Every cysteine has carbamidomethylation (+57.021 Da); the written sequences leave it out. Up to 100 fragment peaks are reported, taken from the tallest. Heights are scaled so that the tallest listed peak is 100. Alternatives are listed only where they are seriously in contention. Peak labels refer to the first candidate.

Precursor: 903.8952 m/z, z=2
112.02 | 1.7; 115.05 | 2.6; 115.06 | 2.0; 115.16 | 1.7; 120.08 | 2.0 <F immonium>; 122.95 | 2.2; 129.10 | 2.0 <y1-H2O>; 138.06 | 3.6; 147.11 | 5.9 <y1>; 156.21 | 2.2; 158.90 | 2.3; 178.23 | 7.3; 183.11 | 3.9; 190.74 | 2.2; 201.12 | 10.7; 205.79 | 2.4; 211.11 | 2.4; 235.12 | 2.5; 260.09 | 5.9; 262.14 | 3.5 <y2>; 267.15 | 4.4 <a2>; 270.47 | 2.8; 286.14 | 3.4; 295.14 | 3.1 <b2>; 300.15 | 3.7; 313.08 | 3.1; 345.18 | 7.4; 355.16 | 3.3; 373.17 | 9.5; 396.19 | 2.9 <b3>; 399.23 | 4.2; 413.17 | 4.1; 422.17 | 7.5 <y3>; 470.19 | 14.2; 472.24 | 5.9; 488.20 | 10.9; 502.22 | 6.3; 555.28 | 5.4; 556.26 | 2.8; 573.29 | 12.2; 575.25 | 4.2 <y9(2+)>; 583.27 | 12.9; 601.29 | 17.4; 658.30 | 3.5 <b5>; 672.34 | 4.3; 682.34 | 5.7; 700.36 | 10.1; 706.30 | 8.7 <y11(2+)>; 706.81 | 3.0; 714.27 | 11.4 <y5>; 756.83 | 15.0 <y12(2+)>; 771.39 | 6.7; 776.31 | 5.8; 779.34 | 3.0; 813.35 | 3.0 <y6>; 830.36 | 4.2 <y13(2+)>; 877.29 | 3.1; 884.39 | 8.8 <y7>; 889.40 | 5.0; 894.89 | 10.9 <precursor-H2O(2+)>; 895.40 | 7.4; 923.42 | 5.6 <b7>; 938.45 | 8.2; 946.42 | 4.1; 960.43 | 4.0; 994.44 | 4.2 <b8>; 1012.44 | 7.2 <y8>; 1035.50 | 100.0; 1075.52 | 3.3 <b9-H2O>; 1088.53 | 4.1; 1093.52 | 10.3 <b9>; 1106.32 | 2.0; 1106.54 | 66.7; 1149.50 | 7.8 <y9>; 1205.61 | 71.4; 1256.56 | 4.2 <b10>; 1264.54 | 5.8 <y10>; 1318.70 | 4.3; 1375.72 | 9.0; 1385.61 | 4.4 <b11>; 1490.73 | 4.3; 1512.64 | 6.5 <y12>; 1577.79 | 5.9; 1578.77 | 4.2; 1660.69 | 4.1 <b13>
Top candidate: FFTFDHQAVYECDK, 0.99
PTMs: only the fixed ones; Theoretical neutral mass: 1805.7719 Da; Intensity explained: 24%; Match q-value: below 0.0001; Measured neutral mass: 1805.776 Da

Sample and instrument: Protease: trypsin. Precursors were fragmented using HCD; instrument: Orbitrap Fusion Lumos.